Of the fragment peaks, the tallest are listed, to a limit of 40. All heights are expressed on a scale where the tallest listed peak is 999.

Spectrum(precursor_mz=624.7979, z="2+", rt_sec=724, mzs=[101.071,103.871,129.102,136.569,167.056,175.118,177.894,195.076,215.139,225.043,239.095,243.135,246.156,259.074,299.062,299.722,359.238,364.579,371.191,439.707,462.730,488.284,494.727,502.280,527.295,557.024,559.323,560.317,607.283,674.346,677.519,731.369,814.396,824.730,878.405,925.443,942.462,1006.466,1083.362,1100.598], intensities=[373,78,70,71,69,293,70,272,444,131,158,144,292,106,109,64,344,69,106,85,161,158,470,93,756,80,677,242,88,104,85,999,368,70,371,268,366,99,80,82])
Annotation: y1 (175.118); y2 (246.156); y3 (359.238); y4 (488.284); y5 (559.323); y6 (674.346); y7 (731.369); y8 (878.405); y8 2+ (439.707); y9 (1006.466); b2 (243.135); b3 (371.191); y9-CH4SO (942.462); y9-H2O 2+ (494.727); a2 (215.139); imm. Q (101.071)
Likeliest peptide: LEQM(ox)GDAELAR
Conf.: 99%
Close rivals: none in contention
PTMs: oxidation on M4; Mass error: -0.3 ppm; Bond coverage: 9 of 10; Protein match: Magnesium-transporting ATPase, P-type 1 (mgtA, Q180M0); Species: Clostridioides difficile; Neutral mass: 1247.581 Da; Termini: one end was not made by the enzyme; Stretches of unproven order: L1-E2

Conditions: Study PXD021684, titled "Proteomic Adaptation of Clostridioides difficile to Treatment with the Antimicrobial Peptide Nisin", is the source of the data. Organism: Clostridioides difficile 630. The sample: strain: 630Δerm; genotype: wild type; material: cells; medium: brain heart infusion; treatment: none (control, before nisin); time: 0 min; extract: membrane fraction; method: Q Exactive, top10 DDA. Digestion: trypsin. Precursor fragmentation: HCD.